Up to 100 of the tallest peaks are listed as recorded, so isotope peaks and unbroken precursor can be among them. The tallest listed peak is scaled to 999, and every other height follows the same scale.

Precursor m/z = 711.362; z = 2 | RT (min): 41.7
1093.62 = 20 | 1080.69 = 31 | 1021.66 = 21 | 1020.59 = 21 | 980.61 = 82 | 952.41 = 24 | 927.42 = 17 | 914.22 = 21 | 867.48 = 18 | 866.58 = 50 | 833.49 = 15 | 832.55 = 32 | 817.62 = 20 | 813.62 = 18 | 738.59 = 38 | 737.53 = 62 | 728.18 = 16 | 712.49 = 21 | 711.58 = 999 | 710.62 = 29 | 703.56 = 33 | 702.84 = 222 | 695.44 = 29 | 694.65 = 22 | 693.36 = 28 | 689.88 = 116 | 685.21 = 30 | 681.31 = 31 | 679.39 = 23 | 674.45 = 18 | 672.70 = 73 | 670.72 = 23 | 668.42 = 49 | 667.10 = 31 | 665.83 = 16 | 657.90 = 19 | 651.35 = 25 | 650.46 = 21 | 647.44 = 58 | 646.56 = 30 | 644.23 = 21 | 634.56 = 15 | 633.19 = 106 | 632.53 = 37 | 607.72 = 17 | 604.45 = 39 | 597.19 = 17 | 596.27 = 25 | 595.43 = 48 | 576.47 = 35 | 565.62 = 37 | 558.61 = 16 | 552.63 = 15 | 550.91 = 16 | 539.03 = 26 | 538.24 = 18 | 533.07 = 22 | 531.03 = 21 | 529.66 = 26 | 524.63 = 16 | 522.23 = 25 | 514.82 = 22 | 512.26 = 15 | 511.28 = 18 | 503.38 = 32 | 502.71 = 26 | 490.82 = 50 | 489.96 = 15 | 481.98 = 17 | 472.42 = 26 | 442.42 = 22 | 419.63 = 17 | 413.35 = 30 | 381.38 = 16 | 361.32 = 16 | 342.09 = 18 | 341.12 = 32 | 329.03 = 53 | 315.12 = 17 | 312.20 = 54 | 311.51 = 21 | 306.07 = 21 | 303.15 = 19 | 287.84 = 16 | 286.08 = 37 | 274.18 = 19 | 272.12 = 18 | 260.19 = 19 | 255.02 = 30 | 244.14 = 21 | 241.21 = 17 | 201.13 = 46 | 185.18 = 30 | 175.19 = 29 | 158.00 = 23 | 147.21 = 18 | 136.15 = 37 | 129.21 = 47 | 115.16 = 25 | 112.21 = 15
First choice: [Carbamyl]-NGGGLNESFTVRK
Est. probability: 80%
Other possibilities: none
Measured neutral mass: 1420.709 Da
Peak identities:
129.21	y1-H2O+
147.21	y1+
158.00	b1+
244.14	a3+
272.12	b3+
303.15	y2+
312.20	b4-NH3+
442.42	b5+
481.98	y8-H2O++
490.82	y8++
503.38	y4+
604.45	y11++
633.19	y12++
650.46	y5+
702.84	precursor-H2O++
737.53	y6+
738.59	y6+ 13C
866.58	y7+
867.48	y7+ 13C
980.61	y8+
1020.59	b10+
1093.62	y9+

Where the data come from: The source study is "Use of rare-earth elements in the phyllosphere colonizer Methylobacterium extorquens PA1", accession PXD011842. The biological material was derived from Methylorubrum extorquens PA1. Recorded for this sample: strain: PA1; material: bacterial cells. Proteolytic enzyme: trypsin. How were the spectra acquired? On Orbitrap Fusion, using HCD. Fragment masses are of low resolution, good to about 0.5 m/z.